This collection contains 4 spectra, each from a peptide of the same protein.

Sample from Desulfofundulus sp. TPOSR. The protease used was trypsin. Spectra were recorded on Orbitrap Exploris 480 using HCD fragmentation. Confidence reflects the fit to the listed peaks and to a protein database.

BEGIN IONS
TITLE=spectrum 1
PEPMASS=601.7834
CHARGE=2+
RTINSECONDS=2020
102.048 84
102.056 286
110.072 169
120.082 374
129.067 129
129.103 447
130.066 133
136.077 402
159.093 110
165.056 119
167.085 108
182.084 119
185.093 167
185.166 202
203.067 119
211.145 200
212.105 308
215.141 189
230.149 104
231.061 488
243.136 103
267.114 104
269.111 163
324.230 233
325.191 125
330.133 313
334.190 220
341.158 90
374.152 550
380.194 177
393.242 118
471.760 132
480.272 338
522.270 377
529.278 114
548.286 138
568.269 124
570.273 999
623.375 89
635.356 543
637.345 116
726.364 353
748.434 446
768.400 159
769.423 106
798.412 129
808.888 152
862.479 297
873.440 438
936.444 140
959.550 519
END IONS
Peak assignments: y3 = 374.152, y5 = 570.273, y7 = 726.364, y8 = 873.440, b2 = 231.061, b3 = 330.133, a2 = 203.067, internal-PVH = 334.190, imm H = 110.072, imm F = 120.082
First choice: DDVFGVPVHMS (99%)

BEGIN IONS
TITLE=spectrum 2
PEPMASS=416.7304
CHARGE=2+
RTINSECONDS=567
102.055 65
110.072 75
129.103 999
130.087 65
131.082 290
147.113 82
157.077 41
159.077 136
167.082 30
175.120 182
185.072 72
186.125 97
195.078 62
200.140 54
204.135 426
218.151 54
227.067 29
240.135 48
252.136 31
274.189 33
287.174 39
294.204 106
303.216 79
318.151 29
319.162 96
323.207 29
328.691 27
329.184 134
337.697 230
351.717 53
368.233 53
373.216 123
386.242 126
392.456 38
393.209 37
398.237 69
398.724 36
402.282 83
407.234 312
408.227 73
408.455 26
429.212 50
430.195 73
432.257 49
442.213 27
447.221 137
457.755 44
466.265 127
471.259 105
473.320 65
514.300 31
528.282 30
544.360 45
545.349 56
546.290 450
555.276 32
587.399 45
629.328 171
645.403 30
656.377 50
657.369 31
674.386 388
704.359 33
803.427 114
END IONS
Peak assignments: y1 = 147.113, y2 = 204.135, y3 = 319.162, y4 = 447.221, y5 = 546.290, y6 = 674.386, y6 2+ = 337.697, y7 2+ = 373.216, b2 = 159.077, b3 = 287.174, b4 = 386.242, b5 = 514.300, b6 = 629.328, y1-H2O = 129.103, y1-NH3 = 130.087, y2-H2O = 186.125, y4-H2O = 429.212, y4-NH3 = 430.195, y5-H2O = 528.282, y6-H2O = 656.377, y6-H2O 2+ = 328.691, y6-NH3 2+ = 329.184, b4-H2O = 368.233, a2 = 131.082, internal-AK = 200.140, internal-KVQD = 471.259
First choice: SAKVQDGK (99%)

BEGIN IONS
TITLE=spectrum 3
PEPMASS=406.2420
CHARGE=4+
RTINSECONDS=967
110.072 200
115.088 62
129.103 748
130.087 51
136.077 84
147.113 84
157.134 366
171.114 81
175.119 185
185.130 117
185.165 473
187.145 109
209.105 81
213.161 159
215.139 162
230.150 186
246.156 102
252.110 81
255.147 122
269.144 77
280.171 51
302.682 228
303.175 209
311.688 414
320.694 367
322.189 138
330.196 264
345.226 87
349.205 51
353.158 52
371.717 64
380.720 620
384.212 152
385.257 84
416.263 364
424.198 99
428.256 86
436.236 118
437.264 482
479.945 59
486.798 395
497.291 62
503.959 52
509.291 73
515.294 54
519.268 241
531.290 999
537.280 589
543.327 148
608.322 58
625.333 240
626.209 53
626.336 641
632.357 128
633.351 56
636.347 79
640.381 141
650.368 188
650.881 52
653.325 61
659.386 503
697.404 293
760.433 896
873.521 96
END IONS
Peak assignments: y1 = 175.119, y2 = 246.156, y3 = 345.226, y4 = 416.263, y5 = 531.290, y6 = 659.386, y6 2+ = 330.196, y7 = 760.433, y7 2+ = 380.720, y8 = 873.521, y8 2+ = 437.264, y9 2+ = 486.798, y12 2+ = 650.881, y13 3+ = 479.945, b2 = 185.130, b3 = 322.189, b4 = 436.236, b5 = 537.280, b5 2+ = 269.144, b6 = 650.368, y7-H2O 2+ = 371.717, y8-H2O 2+ = 428.256, b5-H2O = 519.268, b6-H2O = 632.357, a2 = 157.134, internal-AV = 171.114, internal-LV-CO = 185.165, internal-TL-CO = 187.145, internal-AH = 209.105, internal-LV = 213.161, internal-TL = 215.139, internal-TK = 230.150, internal-HN = 252.110, internal-HNT = 353.158, internal-AHNT = 424.198, imm H = 110.072
First choice: LAHNTLVITKDAVAR (99%)

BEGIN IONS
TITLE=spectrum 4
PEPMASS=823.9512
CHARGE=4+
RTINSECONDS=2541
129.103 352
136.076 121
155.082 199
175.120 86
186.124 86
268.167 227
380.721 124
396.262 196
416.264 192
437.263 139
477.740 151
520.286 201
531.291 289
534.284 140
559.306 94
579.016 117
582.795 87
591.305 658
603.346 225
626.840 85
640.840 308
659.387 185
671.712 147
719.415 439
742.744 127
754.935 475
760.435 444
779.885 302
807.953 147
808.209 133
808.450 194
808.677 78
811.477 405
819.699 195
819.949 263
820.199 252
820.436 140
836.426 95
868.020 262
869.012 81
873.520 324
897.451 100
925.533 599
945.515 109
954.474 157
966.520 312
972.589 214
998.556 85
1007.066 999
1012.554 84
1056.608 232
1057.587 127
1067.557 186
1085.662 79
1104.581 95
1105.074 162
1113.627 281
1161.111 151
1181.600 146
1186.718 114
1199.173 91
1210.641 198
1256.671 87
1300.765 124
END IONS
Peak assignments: y1 = 175.120, y4 = 416.264, y5 = 531.291, y6 = 659.387, y7 = 760.435, y7 2+ = 380.721, y8 = 873.520, y8 2+ = 437.263, y9 = 972.589, y11 = 1186.718, y12 = 1300.765, y13 2+ = 719.415, y14 2+ = 754.935, y15 2+ = 811.477, y16 2+ = 868.020, y16 3+ = 579.016, y17 2+ = 925.533, y18 2+ = 1007.066, y18 3+ = 671.712, y19 2+ = 1056.608, y20 2+ = 1113.627, y20 3+ = 742.744, y27 3+ = 966.520, b2 = 155.082, b3 = 268.167, b4 = 396.262, b9 = 897.451, b10 = 954.474, b10 2+ = 477.740, b11 = 1067.557, b11 2+ = 534.284, b12 = 1181.600, b12 2+ = 591.305, b13 2+ = 640.840, b15 2+ = 779.885, b16 2+ = 836.426, b22 2+ = 1161.111, b23 2+ = 1210.641, y18-NH3 2+ = 998.556, b12-NH3 2+ = 582.795, precursor-NH3 4+ = 819.699, imm Y = 136.076, precursor-NH3 4+ M+1 = 819.949, precursor-NH3 4+ M+2 = 820.199
First choice: PGIKPMSADGLNVYDLLAHNTLVITKDAVAR (99%)

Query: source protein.
Large ribosomal subunit protein uL4 (rplD, A0A1M6G7V7, Desulfofundulus thermosubterraneus).

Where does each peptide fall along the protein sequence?
DDVFGVPVHMS (21-31), SAKVQDGK (115-122), PGIKPMSADGLNVYDLLAHNTLVITKDAVAR (171-201), LAHNTLVITKDAVAR (187-201).

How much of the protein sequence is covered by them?
Out of 208 residues, 50; that is 24%.